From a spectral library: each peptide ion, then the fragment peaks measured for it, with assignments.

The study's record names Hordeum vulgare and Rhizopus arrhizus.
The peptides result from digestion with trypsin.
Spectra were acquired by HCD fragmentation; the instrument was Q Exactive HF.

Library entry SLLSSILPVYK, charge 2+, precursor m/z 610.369
86.10 100 immonium L/I
102.05 4
110.07 9
120.08 19
129.10 4 y1-18
130.09 5 y1-17
136.08 9 immonium Y
143.29 4
147.11 7 y1
169.13 4 internal-PV-28
173.13 72 a2
175.12 7
197.13 9 internal-PV
201.12 49 b2
201.14 5
268.09 4
270.15 7
301.95 24
310.18 15 y2
342.85 4
360.19 8 internal-PVY
401.24 4 b4
506.30 34 y4
535.15 7
619.38 6 y5
805.45 9
819.50 5 y7
906.52 7 y8
918.54 6
919.98 5
Conf.: very strong, 99%